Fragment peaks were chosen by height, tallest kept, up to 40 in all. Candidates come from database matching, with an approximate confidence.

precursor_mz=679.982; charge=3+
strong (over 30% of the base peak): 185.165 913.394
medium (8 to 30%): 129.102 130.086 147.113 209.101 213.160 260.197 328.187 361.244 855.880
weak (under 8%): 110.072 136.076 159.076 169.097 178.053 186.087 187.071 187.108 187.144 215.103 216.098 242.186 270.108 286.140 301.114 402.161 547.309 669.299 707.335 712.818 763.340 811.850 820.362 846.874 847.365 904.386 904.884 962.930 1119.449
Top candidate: LVDANTSNARC(cam)EC(cam)GETLK
Confidence in the match: 99%
Elemental formula: C80H136N26O32S2
Bonds covered: 12 of 17
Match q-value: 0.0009
Residues whose order the peaks leave open: N8-E12, G14-E15
Explained peaks: 129.102 = y1-H2O, 130.086 = y1-NH3, 147.113 = y1, 159.076 = int. DA-CO, 185.165 = a2, 186.087 = int. AN, 187.071 = int. DA, 187.108 = int. VD-CO, 213.160 = b2, 215.103 = int. VD, 216.098 = int. NT, 242.186 = y2-H2O, 260.197 = y2, 286.140 = int. VDA, 301.114 = int. DAN, 328.187 = b3, 361.244 = y3, 402.161 = int. DANT, 547.309 = y5, 669.299 = y11++, 707.335 = y6, 712.818 = y12++, 763.340 = y13++, 811.850 = y14-NH3++, 820.362 = y14++, 846.874 = y15-H2O++, 847.365 = y15-NH3++, 855.880 = y15++, 904.386 = y16-H2O++, 904.884 = y16-NH3++, 913.394 = y16++, 962.930 = y17++

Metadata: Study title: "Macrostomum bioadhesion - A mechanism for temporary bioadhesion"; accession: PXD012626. Sample from Macrostomum lignano. The sample: strain: DV1; material: adhesive footprints. enzyme=trypsin. The spectra come from Q Exactive, and fragmentation was by HCD.